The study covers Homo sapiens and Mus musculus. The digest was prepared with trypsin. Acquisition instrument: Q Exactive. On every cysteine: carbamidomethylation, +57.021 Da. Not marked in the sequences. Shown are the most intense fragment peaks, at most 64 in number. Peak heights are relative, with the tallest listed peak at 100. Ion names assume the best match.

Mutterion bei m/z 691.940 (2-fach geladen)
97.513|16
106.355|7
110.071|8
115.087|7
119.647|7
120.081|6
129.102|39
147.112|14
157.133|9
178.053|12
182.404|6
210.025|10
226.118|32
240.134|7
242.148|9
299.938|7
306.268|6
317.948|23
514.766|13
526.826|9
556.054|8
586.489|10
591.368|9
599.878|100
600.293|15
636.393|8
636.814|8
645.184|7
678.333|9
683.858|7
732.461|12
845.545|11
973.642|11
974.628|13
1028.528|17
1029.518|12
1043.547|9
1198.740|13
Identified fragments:
y1+ +K: 147.11
y7+: 732.46
y8+ +L: 845.55
y9+ +K: 973.64
y11+ +PQ: 1198.74
y11++: 599.88
y1-H2O+: 129.10
y11-NH3++: 591.37
a2+: 157.13
Ranked matches:
* LAPQKLSVGTLKK, 0.90
Chemical formula: C63H115N17O17 | Theoretical neutral mass: 1381.8657 Da | Bond coverage: 5 of 12 | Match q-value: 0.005 | Protein match: Pseudouridylate synthase RPUSD4, mitochondrial (RPUSD4, Q96CM3) | Organism: Homo sapiens | Measured neutral mass: 1381.865 Da